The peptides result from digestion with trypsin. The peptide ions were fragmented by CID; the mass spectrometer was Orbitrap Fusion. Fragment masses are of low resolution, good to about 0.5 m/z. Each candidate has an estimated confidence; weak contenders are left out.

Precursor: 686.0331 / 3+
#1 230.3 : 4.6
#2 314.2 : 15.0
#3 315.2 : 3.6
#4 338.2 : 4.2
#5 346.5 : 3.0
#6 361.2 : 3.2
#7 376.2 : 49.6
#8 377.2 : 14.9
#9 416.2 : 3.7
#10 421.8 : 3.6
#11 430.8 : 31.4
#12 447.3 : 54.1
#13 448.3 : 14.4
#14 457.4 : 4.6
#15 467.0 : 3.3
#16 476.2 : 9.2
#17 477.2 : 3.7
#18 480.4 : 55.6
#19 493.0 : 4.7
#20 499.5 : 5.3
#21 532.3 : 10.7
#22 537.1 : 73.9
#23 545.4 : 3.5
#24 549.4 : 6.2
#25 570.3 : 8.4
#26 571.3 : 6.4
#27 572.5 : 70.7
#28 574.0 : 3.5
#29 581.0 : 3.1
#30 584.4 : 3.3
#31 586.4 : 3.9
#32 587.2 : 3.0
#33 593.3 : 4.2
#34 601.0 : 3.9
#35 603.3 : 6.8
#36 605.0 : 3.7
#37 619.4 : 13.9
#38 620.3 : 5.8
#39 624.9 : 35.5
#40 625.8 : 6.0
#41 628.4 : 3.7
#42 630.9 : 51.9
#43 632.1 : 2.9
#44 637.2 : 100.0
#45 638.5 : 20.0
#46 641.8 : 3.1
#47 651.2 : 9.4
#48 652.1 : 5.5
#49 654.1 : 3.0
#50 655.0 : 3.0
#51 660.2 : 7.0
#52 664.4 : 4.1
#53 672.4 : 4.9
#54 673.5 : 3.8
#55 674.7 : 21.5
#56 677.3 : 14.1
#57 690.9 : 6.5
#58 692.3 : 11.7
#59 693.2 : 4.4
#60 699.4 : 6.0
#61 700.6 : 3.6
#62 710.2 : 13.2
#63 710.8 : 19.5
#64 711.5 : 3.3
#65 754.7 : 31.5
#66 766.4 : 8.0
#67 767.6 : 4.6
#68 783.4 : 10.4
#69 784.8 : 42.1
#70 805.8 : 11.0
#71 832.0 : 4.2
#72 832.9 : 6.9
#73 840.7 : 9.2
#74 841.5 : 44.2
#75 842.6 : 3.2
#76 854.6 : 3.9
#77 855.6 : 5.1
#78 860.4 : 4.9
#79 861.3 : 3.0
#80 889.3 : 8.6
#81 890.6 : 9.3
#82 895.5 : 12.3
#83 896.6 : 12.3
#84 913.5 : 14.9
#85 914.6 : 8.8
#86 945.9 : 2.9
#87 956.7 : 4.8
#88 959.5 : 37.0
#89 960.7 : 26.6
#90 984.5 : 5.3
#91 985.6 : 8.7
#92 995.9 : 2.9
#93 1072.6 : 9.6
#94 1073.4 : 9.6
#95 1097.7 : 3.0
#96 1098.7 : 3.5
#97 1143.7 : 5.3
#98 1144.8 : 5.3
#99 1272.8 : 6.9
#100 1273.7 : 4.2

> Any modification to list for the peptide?
Yes, namely a TMT 6/10/11-plex tag on the N-terminus, oxidation on M4, oxidation to kynurenine on W12 and a TMT 6/10/11-plex tag on K14.

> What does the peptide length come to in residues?
It has 14 residues.

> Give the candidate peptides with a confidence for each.
(+229.16)-EADM(+15.99)PAVLAEFW(+3.99)AK(+229.16), probability 0.90

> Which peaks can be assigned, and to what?
376.2 y1, 377.2 y1 13C, 430.8 b6++, 447.3 y2, 448.3 y2 13C, 480.4 b7++, 537.1 b8++, 545.4 b3, 549.4 y7++, 572.5 b9++, 619.4 y3-H2O, 637.2 b10++ or y3, 692.3 b4, 693.2 b4 13C, 710.8 b11++, 766.4 y4-H2O, 767.6 y4-H2O 13C, 840.7 b13++ or y13-H2O++, 860.4 b6, 861.3 b6 13C, 895.5 y5-H2O, 913.5 y5, 914.6 y5 13C, 959.5 b7, 984.5 y6, 1072.6 b8, 1097.7 y7, 1143.7 b9, 1272.8 b10, 1273.7 b10 13C